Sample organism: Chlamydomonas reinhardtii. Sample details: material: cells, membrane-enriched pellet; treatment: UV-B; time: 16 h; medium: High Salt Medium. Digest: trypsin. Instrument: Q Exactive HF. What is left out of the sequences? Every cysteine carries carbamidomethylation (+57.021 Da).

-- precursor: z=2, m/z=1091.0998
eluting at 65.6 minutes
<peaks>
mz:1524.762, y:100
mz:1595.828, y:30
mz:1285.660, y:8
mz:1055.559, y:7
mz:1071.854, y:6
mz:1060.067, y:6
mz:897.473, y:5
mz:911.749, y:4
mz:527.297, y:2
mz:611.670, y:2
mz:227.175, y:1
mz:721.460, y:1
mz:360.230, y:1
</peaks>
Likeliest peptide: LLIFVAPAATEGTPATTPAPSR
Match confidence: 0.90
Mods: none | Chemical formula: C99H161N25O30 | Mass error: +0.4 ppm | Share of listed intensity explained: 89% | Cleavages seen: 7 of 21 | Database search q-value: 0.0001 | Species: Chlamydomonas reinhardtii | Measured neutral mass: 2180.185 Da | Order taken from the database: I3-V5, P7-A9, T10-E11, G12-T13, P14-T17, P18-R22
Ions assigned:
1524.762 y16
1595.828 y17
1285.660 y13
1055.559 y11
897.473 y9
527.297 y5
227.175 b2
360.230 internal IFV